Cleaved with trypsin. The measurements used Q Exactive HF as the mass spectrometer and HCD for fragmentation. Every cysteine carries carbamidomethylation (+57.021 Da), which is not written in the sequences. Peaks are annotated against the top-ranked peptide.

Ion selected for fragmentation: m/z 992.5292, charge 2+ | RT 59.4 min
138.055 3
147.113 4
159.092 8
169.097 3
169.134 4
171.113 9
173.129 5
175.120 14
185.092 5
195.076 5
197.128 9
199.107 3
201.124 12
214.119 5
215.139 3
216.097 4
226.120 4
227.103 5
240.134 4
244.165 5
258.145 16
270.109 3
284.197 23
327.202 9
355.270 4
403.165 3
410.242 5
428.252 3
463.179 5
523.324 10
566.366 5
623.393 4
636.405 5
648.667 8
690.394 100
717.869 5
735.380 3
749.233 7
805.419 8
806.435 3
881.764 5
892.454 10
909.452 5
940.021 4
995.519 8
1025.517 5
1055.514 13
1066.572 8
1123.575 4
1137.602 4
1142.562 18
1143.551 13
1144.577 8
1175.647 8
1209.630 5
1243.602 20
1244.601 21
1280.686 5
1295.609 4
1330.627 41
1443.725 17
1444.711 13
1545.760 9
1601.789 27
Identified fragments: {"690.39": "y6", "1330.63": "y12", "1601.79": "y15", "284.20": "b3", "1244.60": "y11 isotope", "1243.60": "y11", "1142.56": "y10", "1443.73": "y13", "258.15": "int VGT", "175.12": "y1", "1055.51": "y9", "201.12": "int LS", "892.45": "y8", "523.32": "b6-H2O", "171.11": "b2", "327.20": "int GLVG", "197.13": "int TL-H2O", "805.42": "y7", "173.13": "int LS-CO", "636.41": "b7-H2O", "240.13": "int VGT-H2O", "215.14": "int TL"}
Proposed peptide: IGLVGTLSTSYSDPFTVAR
Match confidence: near certain, 99%
Formula: C89H142N22O29; Monoisotopic mass: 1983.0313 Da; Explained intensity: 64%; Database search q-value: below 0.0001; Order not shown by the fragments: I1-G2, G5-T6, P14-A18